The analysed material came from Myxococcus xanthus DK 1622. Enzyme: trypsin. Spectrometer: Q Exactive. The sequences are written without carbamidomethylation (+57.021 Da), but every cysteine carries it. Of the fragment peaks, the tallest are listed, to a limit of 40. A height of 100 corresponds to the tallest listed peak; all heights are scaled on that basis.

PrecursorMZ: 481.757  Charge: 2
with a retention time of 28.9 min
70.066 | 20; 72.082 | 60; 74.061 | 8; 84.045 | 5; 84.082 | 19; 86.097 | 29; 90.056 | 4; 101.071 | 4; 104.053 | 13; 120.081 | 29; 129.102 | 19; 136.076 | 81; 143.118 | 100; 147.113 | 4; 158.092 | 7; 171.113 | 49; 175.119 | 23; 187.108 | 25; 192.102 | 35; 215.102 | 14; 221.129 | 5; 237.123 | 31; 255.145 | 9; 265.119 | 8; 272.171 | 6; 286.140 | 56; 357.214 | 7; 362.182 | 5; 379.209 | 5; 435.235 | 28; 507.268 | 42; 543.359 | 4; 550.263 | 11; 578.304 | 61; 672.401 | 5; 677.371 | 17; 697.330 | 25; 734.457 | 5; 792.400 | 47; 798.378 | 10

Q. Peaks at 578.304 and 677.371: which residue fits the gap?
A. Observed difference: 99.067. Matching residue: valine (V). Residue mass: 99.068.

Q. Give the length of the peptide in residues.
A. 10 residues long.

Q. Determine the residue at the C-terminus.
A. Arginine [R].

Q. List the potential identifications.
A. AVDVAGAFGR (0.99)

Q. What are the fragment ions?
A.
y1	175.119
y3	379.209
y5	507.268
y6	578.304
y7	677.371
y8	792.400
b2	171.113
b3	286.140
y1-NH3	158.092
y3-NH3	362.182
a2	143.118
VD-CO internal	187.108
VD internal	215.102
V immonium	72.082
F immonium	120.081
Another precursor seems to contribute: YTFDYPR (2+, m/z 481.22): b2 265.119, y2 272.171, y3 435.235, y4 550.263, y5 697.330, y6 798.378